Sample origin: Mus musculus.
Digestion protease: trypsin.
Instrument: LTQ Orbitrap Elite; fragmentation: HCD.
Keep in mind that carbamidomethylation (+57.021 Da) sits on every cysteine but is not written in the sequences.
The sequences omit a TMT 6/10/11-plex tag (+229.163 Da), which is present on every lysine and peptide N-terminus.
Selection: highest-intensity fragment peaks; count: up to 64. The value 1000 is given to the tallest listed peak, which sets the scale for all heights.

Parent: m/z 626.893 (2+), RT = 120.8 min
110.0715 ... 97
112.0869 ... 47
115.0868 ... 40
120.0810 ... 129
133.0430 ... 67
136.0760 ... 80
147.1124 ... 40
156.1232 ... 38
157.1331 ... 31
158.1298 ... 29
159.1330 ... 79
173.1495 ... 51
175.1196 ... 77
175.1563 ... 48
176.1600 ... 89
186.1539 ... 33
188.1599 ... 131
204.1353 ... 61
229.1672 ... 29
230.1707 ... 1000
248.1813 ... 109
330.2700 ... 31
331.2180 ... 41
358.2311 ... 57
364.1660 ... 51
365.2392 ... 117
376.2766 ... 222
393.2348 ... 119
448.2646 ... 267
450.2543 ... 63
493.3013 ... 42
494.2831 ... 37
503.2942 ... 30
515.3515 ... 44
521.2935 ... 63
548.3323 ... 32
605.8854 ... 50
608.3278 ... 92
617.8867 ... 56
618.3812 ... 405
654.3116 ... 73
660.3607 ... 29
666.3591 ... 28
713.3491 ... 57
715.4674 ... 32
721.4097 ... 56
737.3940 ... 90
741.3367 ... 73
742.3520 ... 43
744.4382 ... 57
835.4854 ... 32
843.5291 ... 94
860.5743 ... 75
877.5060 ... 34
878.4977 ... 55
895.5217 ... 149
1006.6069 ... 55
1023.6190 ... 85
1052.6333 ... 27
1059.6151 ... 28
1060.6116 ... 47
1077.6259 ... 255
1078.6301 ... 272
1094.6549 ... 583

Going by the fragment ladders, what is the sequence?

Charge 2+ and m/z 626.893 put the neutral mass of the precursor at 1251.771 Da.

b ladder, starting at 1.007 for a proton, read from the N-terminus:
b1 393.2348: +392.2275 = Y with the terminal +229.16
b2 450.2543: +57.0195 = G
b3 521.2935: +71.0392 = A
b4 608.3278: +87.0343 = S
b5 721.4097: +113.0819 = L/I
b6 877.5060: +156.0963 = R
From the final b ion to the full peptide (MH+, water subtracted): 357.26 = K(+229.16)

Assigned peptide YGASLRK, theoretical mass 1251.771 Da. The masses do not tell L from I, so that choice is not read from the ladders.

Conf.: strong, 95%
Fragment assignments:
| m/z | ion |
|---|---|
| 376.2766 | y1 +K |
| 393.2348 | b1 +Y |
| 450.2543 | b2 +G |
| 521.2935 | b3 +A |
| 608.3278 | b4 +S |
| 721.4097 | b5 +L |
| 877.5060 | b6 +R |
| 515.3515 | y2-NH3 |
| 715.4674 | y4-NH3 |
| 843.5291 | y6-NH3 |
| 365.2392 | a1 |
| 493.3013 | a3 |
| 617.8867 | p-H2O(2+) |
| 618.3812 | p-NH3(2+) |
| 112.0869 | immonium R-NH3 |
| 136.0760 | immonium Y |
| 230.1707 | whole tag |